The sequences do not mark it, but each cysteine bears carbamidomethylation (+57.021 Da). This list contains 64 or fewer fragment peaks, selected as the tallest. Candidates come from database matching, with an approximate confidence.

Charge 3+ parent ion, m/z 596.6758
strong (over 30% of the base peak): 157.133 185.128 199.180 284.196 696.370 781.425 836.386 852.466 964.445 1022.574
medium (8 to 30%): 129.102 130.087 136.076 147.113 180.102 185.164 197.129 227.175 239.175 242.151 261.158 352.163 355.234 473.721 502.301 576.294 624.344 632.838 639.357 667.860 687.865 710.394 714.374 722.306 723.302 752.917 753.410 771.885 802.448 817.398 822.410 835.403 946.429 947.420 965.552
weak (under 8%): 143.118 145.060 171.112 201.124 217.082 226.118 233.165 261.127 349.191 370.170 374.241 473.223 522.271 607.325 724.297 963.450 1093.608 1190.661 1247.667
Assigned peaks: y1-H2O at 129.10, y1-NH3 at 130.09, int AV-CO at 143.12, int GS at 145.06, y1 at 147.11, a2 at 157.13, int AV at 171.11, b2 at 185.13, int GPA at 226.12, int QL at 242.15, y2 at 261.16, b3 at 284.20, y3 at 374.24, y4 at 502.30, y13++ at 624.34, y5 at 639.36, y14++ at 667.86, y15-NH3++ at 687.87, y15++ at 696.37, y6 at 710.39, y16++ at 752.92, y7 at 781.43, y17++ at 802.45, y8 at 852.47, y9 at 965.55, y10 at 1022.57, y11 at 1093.61, y12 at 1190.66, y13 at 1247.67
ID: IAVIGSGPAGLAAAHQLNK
How sure: confident, 99%
Modifications: none
Elemental formula: C79H134N24O23
Intensity explained: 53%
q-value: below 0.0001
Neutral mass: 1787.006 Da
Residues the ladder does not order: I1-A2

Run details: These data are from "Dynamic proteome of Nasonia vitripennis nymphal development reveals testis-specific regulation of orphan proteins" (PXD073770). Organism(s): Nasonia vitripennis. Enzymatic digestion was performed using trypsin. Data were collected on Q Exactive HF.